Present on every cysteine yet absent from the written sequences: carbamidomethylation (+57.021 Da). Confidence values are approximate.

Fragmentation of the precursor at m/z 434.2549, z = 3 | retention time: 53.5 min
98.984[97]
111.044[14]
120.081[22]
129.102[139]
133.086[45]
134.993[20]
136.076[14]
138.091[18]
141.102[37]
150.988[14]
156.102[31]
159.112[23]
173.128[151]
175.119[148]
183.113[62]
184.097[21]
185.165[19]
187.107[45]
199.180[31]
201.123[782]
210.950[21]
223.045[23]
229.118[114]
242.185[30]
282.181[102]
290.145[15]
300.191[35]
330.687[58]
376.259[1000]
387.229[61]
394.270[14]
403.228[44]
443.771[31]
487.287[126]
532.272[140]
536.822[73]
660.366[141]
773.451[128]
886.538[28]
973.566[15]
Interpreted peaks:
  159.112 VS-CO internal
  175.119 y1
  187.107 VS internal
  201.123 a2
  229.118 b2
  242.185 LK internal
  290.145 y2
  300.191 a3
  330.687 y5++
  387.229 y6++
  403.228 y3
  443.771 y7++
  487.287 y8++
  532.272 y4
  536.822 y9++
  660.366 y5
  773.451 y6
  886.538 y7
  973.566 y8
Best hit: DLVSILKELDR
Match confidence: 99%
PTMs: none; Calculated mass: 1299.7398 Da; Mass error: +2.3 ppm; Bond coverage: 9 of 10; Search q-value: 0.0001; Observed mass: 1299.743 Da

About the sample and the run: Species of origin: Roseburia intestinalis L1-82. Sample conditions: strain: L1-82; genome: PRJNA30005; medium: YCFA with 0.5% glucose; time: mid-exponential phase. The sample was digested using trypsin. Acquisition details: instrument Q Exactive, fragmentation HCD.